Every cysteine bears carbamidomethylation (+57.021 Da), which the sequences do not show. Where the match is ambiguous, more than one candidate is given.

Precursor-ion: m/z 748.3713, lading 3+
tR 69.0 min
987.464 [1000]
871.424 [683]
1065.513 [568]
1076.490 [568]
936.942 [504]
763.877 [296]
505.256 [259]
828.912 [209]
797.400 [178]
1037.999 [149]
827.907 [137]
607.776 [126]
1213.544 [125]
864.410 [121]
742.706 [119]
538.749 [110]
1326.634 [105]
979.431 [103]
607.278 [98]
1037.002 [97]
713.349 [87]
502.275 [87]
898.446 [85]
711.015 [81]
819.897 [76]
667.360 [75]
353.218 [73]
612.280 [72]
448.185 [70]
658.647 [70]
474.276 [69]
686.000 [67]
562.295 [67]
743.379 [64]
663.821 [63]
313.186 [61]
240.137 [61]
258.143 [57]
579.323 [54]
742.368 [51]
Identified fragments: 987.464 (y17^2) | 871.424 (y15^2) | 1065.513 (y19^2) | 1076.490 (y9) | 936.942 (y16^2) | 763.877 (y13^2) | 505.256 (y4) | 827.907 (y14^2) | 607.776 (y10^2 13C) | 1213.544 (y10) | 864.410 (y7) | 742.706 (precursor-H2O^3 13C) | 538.749 (y9^2) | 1326.634 (y11) | 979.431 (y8) | 607.278 (y10^2) | 1037.002 (y18^2) | 713.349 (y12^2) | 502.275 (b5) | 353.218 (b4-H2O) | 448.185 (TMSQ internal) | 658.647 (y17^3) | 474.276 (a5) | 663.821 (y11^2) | 742.368 (precursor-H2O^3)
Best candidate: IGVTMSQTVLHPDMLDACVR (prob. 99%)
Mods: only the fixed ones; Chemical formula: C94H159N27O30S3; Calculated mass: 2242.0908 Da; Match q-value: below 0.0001; Precursor neutral mass: 2242.092 Da

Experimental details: The sample was obtained from Adineta vaga. Conditions of this sample: material: whole animal soluble protein extract. Cleavage enzyme: trypsin. Which instrument? timsTOF Pro.